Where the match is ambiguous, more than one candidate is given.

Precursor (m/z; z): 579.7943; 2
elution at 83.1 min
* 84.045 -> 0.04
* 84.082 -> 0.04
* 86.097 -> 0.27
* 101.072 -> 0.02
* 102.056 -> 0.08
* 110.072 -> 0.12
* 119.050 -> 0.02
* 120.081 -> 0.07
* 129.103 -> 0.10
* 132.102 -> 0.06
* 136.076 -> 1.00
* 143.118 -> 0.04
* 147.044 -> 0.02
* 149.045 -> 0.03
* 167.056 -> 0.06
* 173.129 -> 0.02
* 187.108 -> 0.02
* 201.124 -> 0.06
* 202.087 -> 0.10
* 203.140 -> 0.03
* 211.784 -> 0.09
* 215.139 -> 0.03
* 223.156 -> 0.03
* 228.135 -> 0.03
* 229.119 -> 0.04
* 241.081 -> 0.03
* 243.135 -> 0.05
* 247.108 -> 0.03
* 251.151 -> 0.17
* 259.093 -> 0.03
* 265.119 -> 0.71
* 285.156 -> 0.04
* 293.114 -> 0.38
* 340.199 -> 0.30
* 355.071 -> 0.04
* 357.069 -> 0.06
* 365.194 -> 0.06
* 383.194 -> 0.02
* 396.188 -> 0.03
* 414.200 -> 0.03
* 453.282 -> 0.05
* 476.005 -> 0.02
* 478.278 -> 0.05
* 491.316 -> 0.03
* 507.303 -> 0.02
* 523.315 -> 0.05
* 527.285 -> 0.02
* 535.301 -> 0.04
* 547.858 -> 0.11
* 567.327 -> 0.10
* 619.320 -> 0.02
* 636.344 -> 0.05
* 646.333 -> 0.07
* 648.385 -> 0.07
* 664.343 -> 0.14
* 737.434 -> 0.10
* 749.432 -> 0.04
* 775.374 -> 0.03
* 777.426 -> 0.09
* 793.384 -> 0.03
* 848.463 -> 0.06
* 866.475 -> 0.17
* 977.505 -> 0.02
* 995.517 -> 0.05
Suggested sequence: YEEGINIHLA
Match confidence: 0.99
Formula: C52H79N13O17; Calculated mass: 1157.5717 Da; Matched intensity: 67%; Bond coverage: 7 of 9; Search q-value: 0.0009; From protein: Cleavage stimulation factor subunit 3 (CSTF3, Q12996); Location: 193-202; Order not fixed by the main ion series: G4-I5, L9-A10
Fragment ions: 203.140 [y(2)], 340.199 [y(3)], 453.282 [y(4)], 567.327 [y(5)], 737.434 [y(7)], 866.475 [y(8)], 995.517 [y(9)], 293.114 [b(2)], 848.463 [y(8)-18], 977.505 [y(9)-18], 265.119 [a(2)], 223.156 [int. IH-28], 228.135 [int. IN], 241.081 [int. EE-18], 251.151 [int. IH], 259.093 [int. EE], 285.156 [int. GIN], 365.194 [int. NIH], 414.200 [int. EGIN], 478.278 [int. INIH], 84.045 [immonium E-18], 86.097 [immonium L/I], 102.056 [immonium E], 110.072 [immonium H], 136.076 [immonium Y]

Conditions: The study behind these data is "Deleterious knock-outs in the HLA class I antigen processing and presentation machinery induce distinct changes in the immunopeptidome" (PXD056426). Material from Homo sapiens was analysed. The sample: strain: HAP1; material: cultured cells; extract: HLA class I immunopeptides (W6/32 immunoprecipitation). Enzyme: none (no digestion step). The instrument was Q Exactive HF, and the fragmentation method was HCD.